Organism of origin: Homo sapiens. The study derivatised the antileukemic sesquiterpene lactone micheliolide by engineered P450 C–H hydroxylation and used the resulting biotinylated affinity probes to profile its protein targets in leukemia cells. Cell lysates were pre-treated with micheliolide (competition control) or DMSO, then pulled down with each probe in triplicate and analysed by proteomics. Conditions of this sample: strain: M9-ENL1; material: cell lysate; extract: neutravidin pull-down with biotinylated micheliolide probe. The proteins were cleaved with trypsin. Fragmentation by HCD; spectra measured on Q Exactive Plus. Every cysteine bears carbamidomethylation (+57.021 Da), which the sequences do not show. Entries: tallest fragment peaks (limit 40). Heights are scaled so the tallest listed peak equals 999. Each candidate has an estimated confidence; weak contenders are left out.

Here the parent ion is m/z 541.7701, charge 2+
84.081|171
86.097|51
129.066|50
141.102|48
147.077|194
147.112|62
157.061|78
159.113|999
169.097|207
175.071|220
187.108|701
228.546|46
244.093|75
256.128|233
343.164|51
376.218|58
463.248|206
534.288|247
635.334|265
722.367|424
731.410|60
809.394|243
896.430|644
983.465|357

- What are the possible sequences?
  #1 VSSSSTASASAK, 99%

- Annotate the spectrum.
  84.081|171 [immonium K-NH3]
86.097|51 [unassigned]
129.066|50 [unassigned]
141.102|48 [unassigned]
147.077|194 [int SS-CO]
147.112|62 [y1]
157.061|78 [int SS-H2O]
159.113|999 [a2]
169.097|207 [b2-H2O]
175.071|220 [int SS]
187.108|701 [b2]
228.546|46 [unassigned]
244.093|75 [unassigned]
256.128|233 [b3-H2O]
343.164|51 [b4-H2O]
376.218|58 [y4]
463.248|206 [y5]
534.288|247 [y6]
635.334|265 [y7]
722.367|424 [y8]
731.410|60 [unassigned]
809.394|243 [y9]
896.430|644 [y10]
983.465|357 [y11]

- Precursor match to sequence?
  Theoretical m/z = 541.7698, thus error = +0.5 ppm.

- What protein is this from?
  Hydroxyacyl-coenzyme A dehydrogenase, mitochondrial (HADH, Q16836), residues 12 to 23.

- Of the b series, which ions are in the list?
  b2.